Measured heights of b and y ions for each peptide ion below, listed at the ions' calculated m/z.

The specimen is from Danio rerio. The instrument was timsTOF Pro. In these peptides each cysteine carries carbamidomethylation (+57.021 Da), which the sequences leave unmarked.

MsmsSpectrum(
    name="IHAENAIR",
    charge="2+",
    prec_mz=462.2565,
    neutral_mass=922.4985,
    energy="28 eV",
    masses=np.array([251.150, 288.203, 322.187, 359.240, 451.230, 473.283, 565.273, 602.326, 636.310, 673.363, 810.422]),
    heights=np.array([640, 682, 1109, 2495, 576, 2218, 490, 2964, 512, 9999, 725]),
    assignment=["b2", "y2", "b3", "y3", "b4", "y4", "b5", "y5", "b6", "y6", "y7"]
)

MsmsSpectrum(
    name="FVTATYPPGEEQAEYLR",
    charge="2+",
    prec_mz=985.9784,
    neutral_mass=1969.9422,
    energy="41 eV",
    masses=np.array([247.144, 288.203, 348.192, 419.229, 451.266, 520.277, 580.309, 651.346, 683.340, 779.405, 780.393, 877.445, 908.447, 934.467, 1037.490, 1094.511, 1191.564, 1192.552, 1288.617, 1451.680]),
    heights=np.array([2717, 5327, 5761, 5327, 6410, 6196, 3586, 9564, 9999, 2391, 1196, 1087, 4021, 1413, 978, 1087, 978, 2717, 6303, 3152]),
    assignment=["b2", "y2", "b3", "b4", "y3", "b5", "y4", "y5", "b6", "y6", "b7", "b8", "y7", "b9", "y8", "y9", "y10", "b11", "y11", "y12"]
)

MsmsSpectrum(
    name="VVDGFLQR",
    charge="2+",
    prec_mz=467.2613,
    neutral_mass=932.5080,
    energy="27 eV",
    masses=np.array([303.178, 314.171, 371.193, 416.262, 563.330, 620.352, 735.378, 834.447]),
    heights=np.array([573, 1656, 2038, 1528, 2802, 5795, 9999, 1401]),
    assignment=["y2", "b3", "b4", "y3", "y4", "y5", "y6", "y7"]
)

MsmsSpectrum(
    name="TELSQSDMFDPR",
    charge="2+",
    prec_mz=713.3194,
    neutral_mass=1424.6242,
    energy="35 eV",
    masses=np.array([231.098, 272.172, 344.182, 387.199, 534.267, 559.272, 646.304, 665.308, 761.331, 780.334, 867.367, 995.425, 1039.440, 1082.457, 1154.467, 1195.541]),
    heights=np.array([4643, 6547, 4047, 4047, 1071, 4047, 2856, 2500, 3095, 9999, 4643, 3571, 1428, 3571, 1071, 1071]),
    assignment=["b2", "y2", "b3", "y3", "y4", "b5", "b6", "y5", "b7", "y6", "y7", "y8", "b9", "y9", "b10", "y10"]
)

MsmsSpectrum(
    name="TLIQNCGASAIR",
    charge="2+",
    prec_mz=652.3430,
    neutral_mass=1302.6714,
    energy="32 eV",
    masses=np.array([215.139, 288.203, 328.223, 359.240, 446.272, 456.282, 517.309, 570.325, 574.331, 730.355, 734.361, 787.377, 848.404, 976.463, 1016.483, 1089.547]),
    heights=np.array([2407, 2469, 4074, 2407, 5986, 2839, 3518, 2715, 9999, 2654, 7406, 617, 8149, 7099, 1666, 2407]),
    assignment=["b2", "y2", "b3", "y3", "y4", "b4", "y5", "b5", "y6", "b6", "y7", "b7", "y8", "y9", "b10", "y10"]
)

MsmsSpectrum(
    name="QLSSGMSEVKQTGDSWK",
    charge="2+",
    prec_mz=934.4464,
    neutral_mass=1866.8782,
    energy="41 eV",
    masses=np.array([242.150, 329.182, 333.192, 416.214, 420.224, 473.235, 535.251, 592.273, 604.276, 693.320, 821.379, 919.419, 949.474, 1047.514, 1048.542, 1177.585, 1264.617, 1452.679]),
    heights=np.array([9999, 7050, 4262, 5244, 8359, 6391, 3115, 3769, 7211, 5737, 4262, 8197, 1803, 3278, 8031, 7050, 1476, 3769]),
    assignment=["b2", "b3", "y2", "b4", "y3", "b5", "y4", "y5", "b6", "y6", "y7", "b9", "y8", "b10", "y9", "y10", "y11", "y13"]
)

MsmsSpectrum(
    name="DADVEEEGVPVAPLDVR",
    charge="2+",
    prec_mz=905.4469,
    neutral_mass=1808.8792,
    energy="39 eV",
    masses=np.array([274.187, 302.098, 389.214, 401.167, 502.298, 530.209, 599.351, 659.252, 670.388, 769.457, 788.294, 845.316, 866.509, 944.384, 965.578, 1022.599, 1041.437, 1140.505, 1151.642, 1211.543, 1280.684, 1409.727]),
    heights=np.array([3596, 2302, 792, 2805, 2590, 6186, 1511, 4460, 5825, 6474, 1511, 4245, 9999, 7983, 648, 2805, 1511, 2302, 1798, 1870, 3022, 3022]),
    assignment=["y2", "b3", "y3", "b4", "y4", "b5", "y5", "b6", "y6", "y7", "b7", "b8", "y8", "b9", "y9", "y10", "b10", "b11", "y11", "b12", "y12", "y13"]
)

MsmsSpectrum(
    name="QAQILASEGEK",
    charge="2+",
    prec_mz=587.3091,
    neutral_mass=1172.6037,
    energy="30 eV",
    masses=np.array([276.155, 328.162, 333.177, 441.246, 462.219, 549.251, 554.330, 620.289, 625.367, 712.399, 733.373, 841.441, 846.457, 898.463, 974.515, 1027.505, 1045.552]),
    heights=np.array([1279, 1178, 1784, 2661, 1717, 5014, 1582, 9999, 640, 337, 8315, 909, 3501, 640, 2357, 370, 1650]),
    assignment=["y2", "b3", "y3", "b4", "y4", "y5", "b5", "y6", "b6", "b7", "y7", "b8", "y8", "b9", "y9", "b10", "y10"]
)

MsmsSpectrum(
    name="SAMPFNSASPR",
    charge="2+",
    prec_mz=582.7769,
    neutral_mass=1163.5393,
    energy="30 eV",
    masses=np.array([272.172, 290.117, 359.204, 387.170, 430.241, 517.273, 534.238, 631.316, 648.281, 735.313, 778.384, 875.437, 893.382, 1006.477]),
    heights=np.array([753, 1777, 2350, 994, 3313, 4609, 783, 9999, 813, 392, 2651, 6474, 271, 723]),
    assignment=["y2", "b3", "y3", "b4", "y4", "y5", "b5", "y6", "b6", "b7", "y7", "y8", "b9", "y9"]
)

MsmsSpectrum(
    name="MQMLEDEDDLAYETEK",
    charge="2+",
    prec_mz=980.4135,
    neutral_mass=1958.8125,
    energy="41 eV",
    masses=np.array([260.106, 276.155, 377.203, 391.147, 504.231, 506.246, 633.273, 669.309, 740.346, 748.300, 853.430, 968.457, 992.370, 1083.484, 1107.397, 1212.527, 1456.596, 1569.680]),
    heights=np.array([9999, 2500, 4782, 6196, 3369, 2500, 3044, 2391, 3913, 2500, 2065, 2174, 1087, 978, 2174, 1196, 3586, 1087]),
    assignment=["b2", "y2", "y3", "b3", "b4", "y4", "b5", "y5", "y6", "b6", "y7", "y8", "b8", "y9", "b9", "y10", "y12", "y13"]
)

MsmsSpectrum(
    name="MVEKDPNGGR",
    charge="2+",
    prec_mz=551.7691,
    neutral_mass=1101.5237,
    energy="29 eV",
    masses=np.array([289.162, 360.159, 403.205, 488.254, 500.258, 603.281, 615.284, 743.379, 872.422, 971.490]),
    heights=np.array([1489, 2387, 899, 337, 9999, 1377, 3427, 1882, 1966, 281]),
    assignment=["y3", "b3", "y4", "b4", "y5", "b5", "y6", "y7", "y8", "y9"]
)